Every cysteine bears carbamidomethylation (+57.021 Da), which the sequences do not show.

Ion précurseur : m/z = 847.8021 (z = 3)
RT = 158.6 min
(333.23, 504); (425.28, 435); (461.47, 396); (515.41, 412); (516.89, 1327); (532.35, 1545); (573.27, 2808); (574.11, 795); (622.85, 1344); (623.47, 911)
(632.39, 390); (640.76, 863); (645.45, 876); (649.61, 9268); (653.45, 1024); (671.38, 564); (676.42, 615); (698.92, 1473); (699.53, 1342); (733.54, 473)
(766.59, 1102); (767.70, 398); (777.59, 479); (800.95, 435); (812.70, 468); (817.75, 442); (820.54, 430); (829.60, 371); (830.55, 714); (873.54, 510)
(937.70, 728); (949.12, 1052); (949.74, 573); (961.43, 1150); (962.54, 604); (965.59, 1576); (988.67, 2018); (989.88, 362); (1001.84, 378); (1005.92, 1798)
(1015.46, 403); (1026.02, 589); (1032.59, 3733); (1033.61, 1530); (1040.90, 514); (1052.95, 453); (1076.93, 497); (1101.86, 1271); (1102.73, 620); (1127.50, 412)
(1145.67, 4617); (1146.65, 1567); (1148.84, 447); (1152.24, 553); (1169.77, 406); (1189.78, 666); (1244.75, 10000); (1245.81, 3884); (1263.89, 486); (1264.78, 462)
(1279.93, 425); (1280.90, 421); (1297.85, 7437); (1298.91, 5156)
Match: [Carbamyl]-RFSIEGLDALVPVLDDIIAQSVK (80%)
Observed mass: 2540.384 Da
Annotation:
ion	m/z
y3+	333.23
y4+	461.47
y5-NH3+	515.41
b9++	516.89
y5+	532.35
b10++	573.27
b11++	622.85
y6+	645.45
y12++	649.61
b12++	671.38
b5+	676.42
y13++	698.92
b6+	733.54
b14++	777.59
y8+	873.54
b17++	949.12
b8+	961.43
b8+ 13C	962.54
y9+	988.67
b18++	1005.92
b9+	1032.59
b9+ 13C	1033.61
y10+	1101.86
y10+ 13C	1102.73
b10+	1145.67
b10+ 13C	1146.65
b21++	1148.84
b11+	1244.75
b11+ 13C	1245.81
y12+	1297.85
y12+ 13C	1298.91

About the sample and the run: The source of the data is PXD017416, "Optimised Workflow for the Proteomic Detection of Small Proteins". Taxonomy: Bacillus subtilis subsp. subtilis str. 168. Recorded for this sample: strain: 168 trp+; material: cells; extract: Lys-C digest; method: LTQ Orbitrap Elite, CID. Note that fragmentation was by CID. Fragment m/z values are accurate only to about 0.5.